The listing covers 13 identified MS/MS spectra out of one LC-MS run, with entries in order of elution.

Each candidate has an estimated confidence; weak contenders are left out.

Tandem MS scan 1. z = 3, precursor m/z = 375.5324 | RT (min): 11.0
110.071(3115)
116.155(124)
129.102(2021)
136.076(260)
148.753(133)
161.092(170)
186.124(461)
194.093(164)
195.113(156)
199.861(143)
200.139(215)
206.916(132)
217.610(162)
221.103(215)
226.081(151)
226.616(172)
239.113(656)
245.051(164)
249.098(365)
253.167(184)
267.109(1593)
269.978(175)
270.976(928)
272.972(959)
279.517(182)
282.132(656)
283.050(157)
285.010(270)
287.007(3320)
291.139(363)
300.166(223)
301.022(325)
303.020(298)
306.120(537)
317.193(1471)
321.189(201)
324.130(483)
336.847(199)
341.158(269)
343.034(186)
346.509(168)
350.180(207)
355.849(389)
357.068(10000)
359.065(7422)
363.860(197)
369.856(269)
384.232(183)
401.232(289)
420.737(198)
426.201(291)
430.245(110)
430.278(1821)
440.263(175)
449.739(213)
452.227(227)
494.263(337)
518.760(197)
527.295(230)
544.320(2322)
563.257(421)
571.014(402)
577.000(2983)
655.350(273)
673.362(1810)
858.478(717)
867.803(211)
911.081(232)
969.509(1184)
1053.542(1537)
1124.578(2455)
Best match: HEGKENIRAA
ID confidence: near certain, 99%
Calculated monoisotopic mass: 1123.5734 Da
Error: +1.7 ppm
Share of listed intensity explained: 38%
Bond coverage: 8 of 9
Precursor neutral mass: 1123.575 Da
Peak identities:
mz,ion
161.092,y2
317.193,y3
430.278,y4
544.320,y5
673.362,y6
401.232,y7++
858.478,y8
494.263,y9++
267.109,b2
324.130,b3
452.227,b4
226.616,b4++
291.139,b5++
300.166,y3-NH3
527.295,y5-NH3
655.350,y6-H2O
420.737,y8-H2O++
969.509,y9-H2O
249.098,b2-H2O
306.120,b3-H2O
217.610,b4-H2O++
563.257,b5-H2O
282.132,b5-H2O++
239.113,a2
369.856,precursor-NH3+++
1124.578,precursor
384.232,int NIR
110.071,immonium H

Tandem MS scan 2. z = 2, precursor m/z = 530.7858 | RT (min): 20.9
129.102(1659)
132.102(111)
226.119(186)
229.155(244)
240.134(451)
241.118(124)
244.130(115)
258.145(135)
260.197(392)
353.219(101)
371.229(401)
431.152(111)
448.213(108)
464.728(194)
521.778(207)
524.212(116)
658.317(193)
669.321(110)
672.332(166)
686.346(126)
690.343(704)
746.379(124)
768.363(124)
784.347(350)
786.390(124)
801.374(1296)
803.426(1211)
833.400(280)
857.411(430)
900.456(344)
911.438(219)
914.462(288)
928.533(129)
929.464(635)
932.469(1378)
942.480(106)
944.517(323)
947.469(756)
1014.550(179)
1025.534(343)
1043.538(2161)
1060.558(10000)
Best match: KEISNNDKL
ID confidence: near certain, 99%
Calculated monoisotopic mass: 1059.5560 Da
Error: +1.0 ppm
Share of listed intensity explained: 68%
Bond coverage: 6 of 8
Precursor neutral mass: 1059.557 Da
Peak identities:
mz,ion
132.102,y1
260.197,y2
690.343,y6
803.426,y7
932.469,y8
258.145,b2
371.229,b3
686.346,b6
801.374,b7
929.464,b8
672.332,y6-H2O
914.462,y8-H2O
240.134,b2-H2O
241.118,b2-NH3
353.219,b3-H2O
669.321,b6-NH3
784.347,b7-NH3
521.778,precursor-H2O++
1060.558,precursor
431.152,int SNND

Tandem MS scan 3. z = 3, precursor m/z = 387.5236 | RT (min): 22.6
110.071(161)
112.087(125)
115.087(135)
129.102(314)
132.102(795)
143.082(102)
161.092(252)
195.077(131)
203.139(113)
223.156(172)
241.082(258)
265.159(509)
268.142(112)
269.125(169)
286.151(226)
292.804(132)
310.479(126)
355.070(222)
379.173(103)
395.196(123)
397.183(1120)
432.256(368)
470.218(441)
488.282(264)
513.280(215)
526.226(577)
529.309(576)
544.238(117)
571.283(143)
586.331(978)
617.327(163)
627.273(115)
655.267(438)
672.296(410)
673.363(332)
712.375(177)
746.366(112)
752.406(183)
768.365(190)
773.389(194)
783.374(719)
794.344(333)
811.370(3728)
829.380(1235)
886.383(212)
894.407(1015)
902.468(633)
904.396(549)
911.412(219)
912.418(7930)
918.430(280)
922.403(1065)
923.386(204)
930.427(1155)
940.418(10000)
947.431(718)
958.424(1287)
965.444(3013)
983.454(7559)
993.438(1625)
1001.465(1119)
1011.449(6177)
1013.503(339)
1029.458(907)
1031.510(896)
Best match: EEREEREAL
ID confidence: near certain, 99%
Calculated monoisotopic mass: 1159.5469 Da
Error: +1.8 ppm
Share of listed intensity explained: 50%
Bond coverage: 8 of 8
Precursor neutral mass: 1159.549 Da
Peak identities:
mz,ion
132.102,y1
203.139,y2
488.282,y4
617.327,y5
746.366,y6
902.468,y7
1031.510,y8
544.238,b4
829.380,b6
958.424,b7
1029.458,b8
1013.503,y8-H2O
241.082,b2-H2O
397.183,b3-H2O
526.226,b4-H2O
655.267,b5-H2O
811.370,b6-H2O
940.418,b7-H2O
1011.449,b8-H2O
930.427,a7
1001.465,a8
268.142,int ER-H2O
286.151,int ER
112.087,immonium R-NH3

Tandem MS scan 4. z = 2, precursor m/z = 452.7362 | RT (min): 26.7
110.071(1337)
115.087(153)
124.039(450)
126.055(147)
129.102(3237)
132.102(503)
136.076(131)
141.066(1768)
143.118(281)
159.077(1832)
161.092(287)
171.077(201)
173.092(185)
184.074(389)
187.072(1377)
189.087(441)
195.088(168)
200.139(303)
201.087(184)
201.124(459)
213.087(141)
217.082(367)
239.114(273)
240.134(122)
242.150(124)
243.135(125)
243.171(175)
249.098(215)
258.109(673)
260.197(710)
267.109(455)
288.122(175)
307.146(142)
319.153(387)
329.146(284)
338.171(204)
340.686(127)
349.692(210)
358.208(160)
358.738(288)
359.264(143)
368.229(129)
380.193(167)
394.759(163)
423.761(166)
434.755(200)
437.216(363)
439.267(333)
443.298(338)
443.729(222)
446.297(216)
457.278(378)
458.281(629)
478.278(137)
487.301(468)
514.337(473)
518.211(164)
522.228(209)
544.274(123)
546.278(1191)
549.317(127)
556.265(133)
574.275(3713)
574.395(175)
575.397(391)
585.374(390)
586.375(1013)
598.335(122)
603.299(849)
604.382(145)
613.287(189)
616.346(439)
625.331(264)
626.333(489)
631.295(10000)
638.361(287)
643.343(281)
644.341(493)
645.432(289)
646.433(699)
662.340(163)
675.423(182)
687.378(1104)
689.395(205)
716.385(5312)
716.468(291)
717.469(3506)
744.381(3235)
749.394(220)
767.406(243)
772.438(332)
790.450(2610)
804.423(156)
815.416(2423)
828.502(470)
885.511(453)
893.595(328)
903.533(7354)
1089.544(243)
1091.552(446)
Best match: HEIGHGIAA
ID confidence: near certain, 99%
Calculated monoisotopic mass: 903.4563 Da
Error: +1.7 ppm
Share of listed intensity explained: 42%
Bond coverage: 8 of 8
Precursor neutral mass: 903.458 Da
Peak identities:
mz,ion
161.092,y2
638.361,y7
767.406,y8
267.109,b2
380.193,b3
437.216,b4
574.275,b5
631.295,b6
744.381,b7
815.416,b8
749.394,y8-H2O
249.098,b2-H2O
556.265,b5-H2O
613.287,b6-H2O
307.146,b6-H2O++
239.114,a2
546.278,a5
603.299,a6
716.385,a7
443.729,precursor-H2O++
242.150,int GIA
110.071,immonium H
Probably mixed in: SEAEGARAL, 2+, precursor 452.23. Ions: y1 132.102, b2 217.082, b3 288.122, y5 487.301, y6 616.346, y7 687.378

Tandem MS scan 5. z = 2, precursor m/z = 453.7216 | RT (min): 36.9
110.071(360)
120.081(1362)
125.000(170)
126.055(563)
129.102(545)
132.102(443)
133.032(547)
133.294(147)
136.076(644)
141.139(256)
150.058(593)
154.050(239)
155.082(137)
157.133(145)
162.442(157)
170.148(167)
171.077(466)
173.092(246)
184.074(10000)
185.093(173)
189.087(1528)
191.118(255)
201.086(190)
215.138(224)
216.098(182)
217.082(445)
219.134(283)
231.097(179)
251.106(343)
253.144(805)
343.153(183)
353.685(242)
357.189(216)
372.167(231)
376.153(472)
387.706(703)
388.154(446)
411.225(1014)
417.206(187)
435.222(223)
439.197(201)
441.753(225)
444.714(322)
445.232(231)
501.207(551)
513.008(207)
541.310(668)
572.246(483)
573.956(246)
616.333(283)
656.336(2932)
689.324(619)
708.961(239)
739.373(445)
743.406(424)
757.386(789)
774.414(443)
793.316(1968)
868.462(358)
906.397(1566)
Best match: AERALDTM
ID confidence: near certain, 98%
Calculated monoisotopic mass: 905.4277 Da
Error: +1.1 ppm
Share of listed intensity explained: 20%
Bond coverage: 5 of 7
Precursor neutral mass: 905.429 Da
Peak identities:
mz,ion
150.058,y1
251.106,y2
353.685,y6++
201.086,b2
357.189,b3
541.310,b5
656.336,b6
757.386,b7
689.324,y6-NH3
739.373,b7-H2O
173.092,a2
444.714,precursor-H2O++

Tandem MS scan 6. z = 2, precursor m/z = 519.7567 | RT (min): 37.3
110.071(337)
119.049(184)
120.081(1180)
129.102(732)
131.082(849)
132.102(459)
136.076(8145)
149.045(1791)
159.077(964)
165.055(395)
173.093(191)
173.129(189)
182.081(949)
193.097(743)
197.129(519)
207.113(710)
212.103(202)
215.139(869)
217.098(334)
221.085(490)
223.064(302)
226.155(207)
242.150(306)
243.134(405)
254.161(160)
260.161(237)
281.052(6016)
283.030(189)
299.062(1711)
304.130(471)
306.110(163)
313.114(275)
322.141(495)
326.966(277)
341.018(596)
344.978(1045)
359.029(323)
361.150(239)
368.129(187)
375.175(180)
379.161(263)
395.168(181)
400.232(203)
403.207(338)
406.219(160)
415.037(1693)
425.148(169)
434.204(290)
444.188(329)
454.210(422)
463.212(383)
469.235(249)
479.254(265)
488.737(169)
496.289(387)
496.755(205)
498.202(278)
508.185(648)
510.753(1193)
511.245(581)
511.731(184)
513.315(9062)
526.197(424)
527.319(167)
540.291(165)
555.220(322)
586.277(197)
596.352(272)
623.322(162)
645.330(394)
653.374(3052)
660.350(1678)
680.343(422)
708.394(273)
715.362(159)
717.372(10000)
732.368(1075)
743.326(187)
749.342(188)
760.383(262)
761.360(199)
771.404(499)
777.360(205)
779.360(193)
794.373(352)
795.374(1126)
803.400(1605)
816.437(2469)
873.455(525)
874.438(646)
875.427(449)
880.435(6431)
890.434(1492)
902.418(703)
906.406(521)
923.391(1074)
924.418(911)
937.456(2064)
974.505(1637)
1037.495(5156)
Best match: TGYGM[Oxidation]PRQI
ID confidence: near certain, 99%
Calculated monoisotopic mass: 1037.4964 Da
Error: +2.3 ppm
Share of listed intensity explained: 53%
Bond coverage: 7 of 8
Precursor neutral mass: 1037.499 Da
Peak identities:
mz,ion
132.102,y1
260.161,y2
513.315,y4
660.350,y5
717.372,y6
880.435,y7
937.456,y8
469.235,y8++
159.077,b2
322.141,b3
379.161,b4
526.197,b5
454.210,b8++
242.150,y2-H2O
243.134,y2-NH3
496.289,y4-NH3
596.352,y5-CH4SO
653.374,y6-CH4SO
816.437,y7-CH4SO
873.455,y8-CH4SO
304.130,b3-H2O
361.150,b4-H2O
508.185,b5-H2O
131.082,a2
498.202,a5
510.753,precursor-H2O++
511.245,precursor-NH3++
254.161,int PR
368.129,int YGM[Oxidation]
425.148,int GYGM[Oxidation]
136.076,immonium Y

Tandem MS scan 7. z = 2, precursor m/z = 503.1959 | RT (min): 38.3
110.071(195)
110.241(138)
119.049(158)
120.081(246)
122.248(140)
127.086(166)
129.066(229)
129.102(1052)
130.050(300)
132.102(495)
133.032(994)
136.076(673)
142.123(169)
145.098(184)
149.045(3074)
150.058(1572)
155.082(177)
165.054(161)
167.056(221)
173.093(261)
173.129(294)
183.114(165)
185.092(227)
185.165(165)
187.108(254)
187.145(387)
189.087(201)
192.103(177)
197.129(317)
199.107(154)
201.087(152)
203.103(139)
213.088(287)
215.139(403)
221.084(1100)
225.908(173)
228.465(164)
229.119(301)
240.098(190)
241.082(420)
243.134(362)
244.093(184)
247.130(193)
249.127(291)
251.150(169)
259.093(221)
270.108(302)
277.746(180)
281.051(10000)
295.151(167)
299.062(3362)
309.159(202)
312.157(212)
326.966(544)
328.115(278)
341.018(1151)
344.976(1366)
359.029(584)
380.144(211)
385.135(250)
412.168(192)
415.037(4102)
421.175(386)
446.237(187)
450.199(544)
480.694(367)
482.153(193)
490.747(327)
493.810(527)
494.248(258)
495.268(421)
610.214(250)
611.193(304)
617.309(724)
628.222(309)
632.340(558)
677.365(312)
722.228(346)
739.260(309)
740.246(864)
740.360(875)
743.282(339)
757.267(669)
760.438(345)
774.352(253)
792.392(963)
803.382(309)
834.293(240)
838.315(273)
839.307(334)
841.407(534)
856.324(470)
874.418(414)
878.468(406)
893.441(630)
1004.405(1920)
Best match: GPDDNEEVM
ID confidence: very likely, 90%
Calculated monoisotopic mass: 1004.3757 Da
Error: +1.5 ppm
Share of listed intensity explained: 9%
Bond coverage: 6 of 8
Precursor neutral mass: 1004.377 Da
Peak identities:
mz,ion
150.058,y1
249.127,y2
155.082,b2
270.108,b3
385.135,b4
628.222,b6
757.267,b7
482.153,b5-NH3
610.214,b6-H2O
611.193,b6-NH3
739.260,b7-H2O
838.315,b8-H2O
839.307,b8-NH3
127.086,a2

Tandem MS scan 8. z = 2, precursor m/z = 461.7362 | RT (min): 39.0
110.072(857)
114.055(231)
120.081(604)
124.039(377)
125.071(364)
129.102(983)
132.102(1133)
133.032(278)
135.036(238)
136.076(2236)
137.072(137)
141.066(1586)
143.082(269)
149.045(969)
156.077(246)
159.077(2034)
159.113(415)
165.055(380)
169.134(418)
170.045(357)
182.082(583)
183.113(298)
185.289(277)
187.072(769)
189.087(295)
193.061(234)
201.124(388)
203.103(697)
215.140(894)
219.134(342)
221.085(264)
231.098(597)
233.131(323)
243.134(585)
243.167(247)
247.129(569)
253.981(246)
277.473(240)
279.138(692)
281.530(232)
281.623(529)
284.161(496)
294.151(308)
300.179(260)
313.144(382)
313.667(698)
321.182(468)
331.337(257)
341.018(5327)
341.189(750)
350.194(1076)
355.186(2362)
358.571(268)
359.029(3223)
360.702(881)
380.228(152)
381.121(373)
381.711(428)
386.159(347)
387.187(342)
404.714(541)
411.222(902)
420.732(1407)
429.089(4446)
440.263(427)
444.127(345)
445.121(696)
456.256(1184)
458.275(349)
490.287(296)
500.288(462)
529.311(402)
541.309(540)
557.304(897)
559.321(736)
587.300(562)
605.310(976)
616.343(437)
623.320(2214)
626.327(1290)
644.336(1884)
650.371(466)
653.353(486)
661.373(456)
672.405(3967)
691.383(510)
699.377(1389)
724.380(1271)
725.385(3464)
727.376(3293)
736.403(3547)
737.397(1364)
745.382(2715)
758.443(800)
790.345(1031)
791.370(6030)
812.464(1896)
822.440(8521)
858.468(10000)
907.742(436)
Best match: GELRTSM[Oxidation]L
ID confidence: near certain, 99%
Calculated monoisotopic mass: 921.4590 Da
Error: -1.2 ppm
Share of listed intensity explained: 30%
Bond coverage: 6 of 7
Precursor neutral mass: 921.458 Da
Peak identities:
mz,ion
132.102,y1
279.138,y2
623.320,y5
736.403,y6
187.072,b2
456.256,b4
557.304,b5
644.336,b6
791.370,b7
215.140,y2-CH4SO
559.321,y5-CH4SO
605.310,y5-H2O
672.405,y6-CH4SO
626.327,b6-H2O
313.667,b6-H2O++
727.376,b7-CH4SO
387.187,b7-H2O++
159.077,a2
529.311,a5
616.343,a6
458.275,int LRTS

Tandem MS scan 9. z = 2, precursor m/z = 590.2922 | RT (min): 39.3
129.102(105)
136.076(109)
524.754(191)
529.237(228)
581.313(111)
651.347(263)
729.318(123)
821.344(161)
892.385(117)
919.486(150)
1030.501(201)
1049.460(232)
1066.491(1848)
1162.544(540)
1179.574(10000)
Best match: REQDEAYRL
ID confidence: very likely, 90%
Calculated monoisotopic mass: 1178.5680 Da
Error: +1.6 ppm
Share of listed intensity explained: 75%
Bond coverage: 3 of 8
Precursor neutral mass: 1178.570 Da
Peak identities:
mz,ion
651.347,y5
529.237,b4
729.318,b6
892.385,b7
1179.574,precursor
136.076,immonium Y

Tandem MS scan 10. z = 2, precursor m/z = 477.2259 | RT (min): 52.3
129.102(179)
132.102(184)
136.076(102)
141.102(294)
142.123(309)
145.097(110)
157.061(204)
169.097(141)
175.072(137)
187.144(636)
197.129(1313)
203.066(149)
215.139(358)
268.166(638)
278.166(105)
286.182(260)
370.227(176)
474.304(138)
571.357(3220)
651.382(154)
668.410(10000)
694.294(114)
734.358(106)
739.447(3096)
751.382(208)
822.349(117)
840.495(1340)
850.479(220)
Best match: SDMKMTQL
ID confidence: very likely, 90%
Calculated monoisotopic mass: 952.4358 Da
Error: +1.5 ppm
Share of listed intensity explained: 4%
Bond coverage: 3 of 7
Precursor neutral mass: 952.437 Da
Peak identities:
mz,ion
132.102,y1
751.382,y6
203.066,b2
694.294,b6
822.349,b7
734.358,y6-NH3
175.072,a2
Probably mixed in: ITAPPSRVL, 2+, precursor 477.29. Ions: b2 215.139, y4 474.304, y5 571.357, y6 668.410, y7 739.447, y8 840.495

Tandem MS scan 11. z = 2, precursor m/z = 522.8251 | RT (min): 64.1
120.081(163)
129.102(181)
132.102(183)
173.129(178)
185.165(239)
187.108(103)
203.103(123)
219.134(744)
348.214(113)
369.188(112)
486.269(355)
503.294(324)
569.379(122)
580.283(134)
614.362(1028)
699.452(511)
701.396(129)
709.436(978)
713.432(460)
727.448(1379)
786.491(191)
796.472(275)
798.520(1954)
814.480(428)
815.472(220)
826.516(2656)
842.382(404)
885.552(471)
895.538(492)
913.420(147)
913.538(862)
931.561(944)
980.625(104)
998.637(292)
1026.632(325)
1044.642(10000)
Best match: RESIKLVSI
ID confidence: near certain, 99%
Calculated monoisotopic mass: 1043.6339 Da
Error: +1.7 ppm
Share of listed intensity explained: 74%
Bond coverage: 5 of 8
Precursor neutral mass: 1043.636 Da
Peak identities:
mz,ion
132.102,y1
219.134,y2
486.269,b4
614.362,b5
727.448,b6
826.516,b7
709.436,b6-H2O
895.538,b8-H2O
699.452,a6
798.520,a7
1044.642,precursor
Probably mixed in: RPDPNFDAL, 2+, precursor 522.76. Ions: b3 369.188, b5 580.283, b7 842.382, b8 913.420

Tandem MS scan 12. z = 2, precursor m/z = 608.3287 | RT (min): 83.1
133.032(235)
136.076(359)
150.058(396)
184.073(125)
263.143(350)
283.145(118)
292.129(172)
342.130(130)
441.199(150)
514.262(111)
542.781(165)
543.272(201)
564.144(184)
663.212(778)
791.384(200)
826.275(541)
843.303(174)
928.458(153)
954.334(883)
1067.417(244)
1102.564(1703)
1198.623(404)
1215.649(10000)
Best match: RDLEWVERL
ID confidence: very likely, 90%
Calculated monoisotopic mass: 1214.6408 Da
Error: +1.7 ppm
Share of listed intensity explained: 59%
Bond coverage: 3 of 8
Precursor neutral mass: 1214.643 Da
Peak identities:
mz,ion
514.262,b4
928.458,b7
542.781,b8++
1215.649,precursor

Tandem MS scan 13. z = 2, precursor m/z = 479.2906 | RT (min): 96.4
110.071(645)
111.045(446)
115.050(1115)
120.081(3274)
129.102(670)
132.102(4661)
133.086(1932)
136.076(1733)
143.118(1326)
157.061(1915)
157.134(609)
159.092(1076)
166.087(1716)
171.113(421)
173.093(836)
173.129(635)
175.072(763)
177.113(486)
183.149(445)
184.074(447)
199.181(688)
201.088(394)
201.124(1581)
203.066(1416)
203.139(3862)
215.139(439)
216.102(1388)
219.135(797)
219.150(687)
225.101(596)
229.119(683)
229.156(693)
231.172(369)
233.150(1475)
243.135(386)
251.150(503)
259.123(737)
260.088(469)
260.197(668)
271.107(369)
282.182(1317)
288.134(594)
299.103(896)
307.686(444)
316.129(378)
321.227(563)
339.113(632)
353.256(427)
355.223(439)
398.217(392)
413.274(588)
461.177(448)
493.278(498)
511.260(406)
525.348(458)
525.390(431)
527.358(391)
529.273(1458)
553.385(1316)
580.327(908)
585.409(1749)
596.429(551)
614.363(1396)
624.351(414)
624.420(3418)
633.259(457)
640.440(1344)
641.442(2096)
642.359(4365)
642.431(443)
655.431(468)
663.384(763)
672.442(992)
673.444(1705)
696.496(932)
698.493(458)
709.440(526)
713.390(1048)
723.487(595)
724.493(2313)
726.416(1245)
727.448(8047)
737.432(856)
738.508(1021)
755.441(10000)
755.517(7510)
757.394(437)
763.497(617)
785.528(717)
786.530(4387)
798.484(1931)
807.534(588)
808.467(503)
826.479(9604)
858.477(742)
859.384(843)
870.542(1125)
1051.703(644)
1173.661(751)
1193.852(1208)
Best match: SDGLRLIAL
ID confidence: near certain, 99%
Calculated monoisotopic mass: 956.5655 Da
Error: +1.2 ppm
Share of listed intensity explained: 45%
Bond coverage: 8 of 8
Precursor neutral mass: 956.567 Da
Peak identities:
mz,ion
132.102,y1
203.139,y2
585.409,y5
698.493,y6
755.517,y7
870.542,y8
203.066,b2
260.088,b3
529.273,b5
642.359,b6
755.441,b7
826.479,b8
511.260,b5-H2O
624.351,b6-H2O
737.432,b7-H2O
808.467,b8-H2O
175.072,a2
614.363,a6
727.448,a7
798.484,a8
Probably mixed in: AVILRALSL, 2+, precursor 478.32. Ions: b2 171.113, y2 219.135, b5 553.385, b6 624.420, y6 672.442, y7 785.528

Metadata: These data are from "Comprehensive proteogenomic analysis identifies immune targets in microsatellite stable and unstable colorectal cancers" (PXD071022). The sample is from Homo sapiens. Recorded for this sample: material: primary tumor tissue (large intestine); clinical group: colorectal adenocarcinoma; extract: HLA class I peptides (W6/32 immunoprecipitation). Digestion enzyme: none used. Tandem mass spectra were obtained on Orbitrap Ascend.